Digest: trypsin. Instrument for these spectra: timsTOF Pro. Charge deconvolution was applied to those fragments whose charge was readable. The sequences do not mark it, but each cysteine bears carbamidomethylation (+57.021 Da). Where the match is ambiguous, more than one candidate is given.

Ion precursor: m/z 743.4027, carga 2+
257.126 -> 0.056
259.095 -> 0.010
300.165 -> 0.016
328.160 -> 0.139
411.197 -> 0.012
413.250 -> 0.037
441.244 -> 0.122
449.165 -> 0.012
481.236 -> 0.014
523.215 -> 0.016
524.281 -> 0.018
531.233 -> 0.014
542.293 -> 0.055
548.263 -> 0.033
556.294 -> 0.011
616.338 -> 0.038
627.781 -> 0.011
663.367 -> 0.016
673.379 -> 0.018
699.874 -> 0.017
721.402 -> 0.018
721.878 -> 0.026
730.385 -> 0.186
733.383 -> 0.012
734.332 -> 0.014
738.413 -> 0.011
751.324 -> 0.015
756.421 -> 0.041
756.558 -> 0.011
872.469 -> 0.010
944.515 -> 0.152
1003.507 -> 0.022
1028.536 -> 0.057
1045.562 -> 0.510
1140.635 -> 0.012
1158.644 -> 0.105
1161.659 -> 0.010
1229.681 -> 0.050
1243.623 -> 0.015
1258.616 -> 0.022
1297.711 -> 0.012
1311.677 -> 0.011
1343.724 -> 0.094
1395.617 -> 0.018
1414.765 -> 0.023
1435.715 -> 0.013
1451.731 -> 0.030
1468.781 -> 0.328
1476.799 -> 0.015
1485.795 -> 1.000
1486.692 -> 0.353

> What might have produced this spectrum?
AANAITK[hydroxyisobutyryl]NNDLVR (90%)

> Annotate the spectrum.
257.13 is b3, 300.17 is a4, 328.16 is b4, 413.25 is a5, 441.24 is b5, 524.28 is b6-H2O, 542.29 is b6, 616.34 is y5, 663.37 is y11-H2O^2, 730.39 is y6, 738.41 is b7-H2O, 756.42 is b7, 944.52 is y7, 1028.54 is y8-NH3, 1045.56 is y8, 1140.64 is y9-H2O, 1158.64 is y9, 1229.68 is y10, 1311.68 is b12, 1343.72 is y11, 1414.77 is y12, 1485.80 is p

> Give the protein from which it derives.
Tropomodulin-3 (Tmod3, Q9JHJ0), residues 331 to 343.

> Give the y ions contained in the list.
y5, y6, y7, y8, y9, y10, y11 and y12.

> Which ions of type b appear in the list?
b3, b4, b5, b6, b7 and b12.

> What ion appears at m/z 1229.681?
m/z 1229.681 is y10: the last 10 residues (AITKNNDLVR), charge 1+.